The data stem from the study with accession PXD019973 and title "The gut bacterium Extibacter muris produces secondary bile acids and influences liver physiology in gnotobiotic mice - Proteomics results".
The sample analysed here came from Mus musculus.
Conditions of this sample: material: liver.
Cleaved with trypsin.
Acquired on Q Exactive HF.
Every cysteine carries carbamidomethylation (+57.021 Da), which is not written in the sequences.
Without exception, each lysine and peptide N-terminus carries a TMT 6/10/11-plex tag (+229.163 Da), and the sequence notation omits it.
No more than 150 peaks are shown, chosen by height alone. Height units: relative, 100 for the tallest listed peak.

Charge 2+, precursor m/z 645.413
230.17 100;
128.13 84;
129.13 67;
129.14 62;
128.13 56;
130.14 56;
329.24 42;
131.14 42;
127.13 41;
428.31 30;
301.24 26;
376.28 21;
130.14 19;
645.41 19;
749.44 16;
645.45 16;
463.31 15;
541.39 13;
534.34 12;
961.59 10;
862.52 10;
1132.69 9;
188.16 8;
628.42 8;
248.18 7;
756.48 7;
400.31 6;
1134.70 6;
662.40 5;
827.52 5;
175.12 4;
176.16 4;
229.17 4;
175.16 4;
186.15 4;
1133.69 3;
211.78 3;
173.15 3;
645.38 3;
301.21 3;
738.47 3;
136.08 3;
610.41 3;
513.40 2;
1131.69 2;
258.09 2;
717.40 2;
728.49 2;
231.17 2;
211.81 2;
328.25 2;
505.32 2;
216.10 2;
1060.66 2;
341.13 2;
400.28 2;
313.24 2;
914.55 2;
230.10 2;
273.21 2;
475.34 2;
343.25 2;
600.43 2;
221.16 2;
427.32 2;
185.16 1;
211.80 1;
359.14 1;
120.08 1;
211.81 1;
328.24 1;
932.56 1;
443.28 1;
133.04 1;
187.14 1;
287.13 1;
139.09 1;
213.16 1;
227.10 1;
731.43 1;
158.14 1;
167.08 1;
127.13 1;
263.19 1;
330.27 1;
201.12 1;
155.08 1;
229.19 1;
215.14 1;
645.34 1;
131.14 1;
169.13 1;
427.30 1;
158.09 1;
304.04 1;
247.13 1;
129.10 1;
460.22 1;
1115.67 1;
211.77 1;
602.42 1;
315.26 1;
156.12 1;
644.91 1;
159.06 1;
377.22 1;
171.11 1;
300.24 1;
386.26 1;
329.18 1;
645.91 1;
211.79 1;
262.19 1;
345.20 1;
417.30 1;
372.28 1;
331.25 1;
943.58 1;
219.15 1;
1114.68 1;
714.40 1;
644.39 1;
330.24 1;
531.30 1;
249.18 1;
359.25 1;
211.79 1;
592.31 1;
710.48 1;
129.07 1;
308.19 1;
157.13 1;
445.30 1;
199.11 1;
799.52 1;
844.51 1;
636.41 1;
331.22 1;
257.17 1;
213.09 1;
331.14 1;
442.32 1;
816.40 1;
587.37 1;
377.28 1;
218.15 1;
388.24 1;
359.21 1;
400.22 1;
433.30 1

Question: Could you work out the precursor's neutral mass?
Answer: Neutral mass = 2 × (m/z − 1.00728) = 1288.811 Da.

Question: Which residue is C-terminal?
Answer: Lysine, i.e. K.

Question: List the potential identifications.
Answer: VVLSQASK
Confidence: 0.99

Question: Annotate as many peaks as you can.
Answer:
ion	m/z
reporter	127.13
reporter	127.13
reporter	128.13
reporter	128.13
reporter	129.13
reporter	129.14
reporter	130.14
reporter	130.14
reporter	131.14
reporter	131.14
VL-28 internal	185.16
LS internal	201.12
VL internal	213.16
SQ internal	216.10
intact tag	230.17
intact tag 13C	231.17
SQA internal	287.13
a(1)	301.24
LSQ internal	329.18
b(1)	329.24
b(1) 13C	330.24
y(1)-17	359.25
y(1)	376.28
y(1) 13C	377.28
LSQA internal	400.22
a(2)	400.31
b(2)	428.31
y(2)-18	445.30
y(2)	463.31
a(3)	513.40
y(3)	534.34
b(3)	541.39
a(4)	600.43
b(4)-18	610.41
b(4)	628.42
precursor-18(2+)	636.41
y(4)-18	644.39
precursor(2+)	645.41
precursor(2+) 13C	645.91
y(4)	662.40
a(5)	728.49
y(5)-18	731.43
b(5)-18	738.47
y(5)	749.44
b(5)	756.48
a(6)	799.52
b(6)	827.52
y(6)-18	844.51
y(6)	862.52
b(7)	914.55
y(7)-18	943.58
y(7)	961.59

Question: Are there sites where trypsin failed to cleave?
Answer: The peptide contains none.

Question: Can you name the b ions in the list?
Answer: b1, b2, b3, b4, b5, b6 and b7.